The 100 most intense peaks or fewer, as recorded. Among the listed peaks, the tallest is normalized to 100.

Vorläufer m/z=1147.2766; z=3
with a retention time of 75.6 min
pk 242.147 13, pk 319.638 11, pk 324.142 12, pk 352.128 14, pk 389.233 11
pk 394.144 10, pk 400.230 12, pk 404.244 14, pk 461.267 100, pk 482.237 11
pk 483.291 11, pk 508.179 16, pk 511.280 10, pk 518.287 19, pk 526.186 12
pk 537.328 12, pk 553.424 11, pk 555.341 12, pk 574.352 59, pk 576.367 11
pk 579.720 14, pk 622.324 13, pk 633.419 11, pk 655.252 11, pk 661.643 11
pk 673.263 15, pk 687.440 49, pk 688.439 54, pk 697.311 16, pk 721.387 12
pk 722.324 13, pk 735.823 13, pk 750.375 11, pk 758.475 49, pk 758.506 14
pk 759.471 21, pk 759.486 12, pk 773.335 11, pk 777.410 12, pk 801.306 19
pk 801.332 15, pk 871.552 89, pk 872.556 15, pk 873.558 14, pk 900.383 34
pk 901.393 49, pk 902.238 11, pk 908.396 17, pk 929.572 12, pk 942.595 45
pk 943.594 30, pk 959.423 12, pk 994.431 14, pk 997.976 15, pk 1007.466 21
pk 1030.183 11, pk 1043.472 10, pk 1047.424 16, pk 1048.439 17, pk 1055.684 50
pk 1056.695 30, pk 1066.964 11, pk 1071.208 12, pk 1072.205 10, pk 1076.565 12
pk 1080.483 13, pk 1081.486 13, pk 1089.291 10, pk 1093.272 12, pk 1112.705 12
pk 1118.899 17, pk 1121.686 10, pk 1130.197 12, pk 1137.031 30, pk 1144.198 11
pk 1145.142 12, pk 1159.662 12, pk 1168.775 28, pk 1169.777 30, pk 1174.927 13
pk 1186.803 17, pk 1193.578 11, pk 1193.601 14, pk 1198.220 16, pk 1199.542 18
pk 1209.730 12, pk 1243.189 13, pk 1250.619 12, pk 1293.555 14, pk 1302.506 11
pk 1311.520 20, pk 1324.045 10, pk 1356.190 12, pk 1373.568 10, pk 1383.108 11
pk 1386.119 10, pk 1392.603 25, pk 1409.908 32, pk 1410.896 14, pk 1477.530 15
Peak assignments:
242.147  internal LGA
324.142  a(2)
352.128  b(2)
404.244  y(4)
461.267  y(5)
508.179  b(4)-H2O
526.186  b(4)
574.352  y(6)
576.367  y(12)-NH3 2+
655.252  b(5)-H2O
673.263  b(5)
687.440  y(7)
758.475  y(8)
801.332  b(6)
871.552  y(9)
872.556  y(9) M+1
873.558  y(9) M+2
900.383  b(7)
942.595  y(10)
943.594  y(10) M+1
1047.424  b(8)
1055.684  y(11)
1056.695  y(11) M+1
1168.775  y(12)
1169.777  y(12) M+1
1311.520  b(10)
1392.603  b(11)-H2O
1409.908  y(15)
Peptide matches: {"(cam)-MYSSFQVM(ox)YTVGYSLSLGALLLALAILGGLSK": "70%"}

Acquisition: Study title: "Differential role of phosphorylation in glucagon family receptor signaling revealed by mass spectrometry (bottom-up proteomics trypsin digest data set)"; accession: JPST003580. The sample under study is from Homo sapiens. The sample: strain: FreeStyle 293-F; material: cells; treatment: glucagon (1-29); dose: 1 µM; time: 10 min. Protein cleavage by trypsin.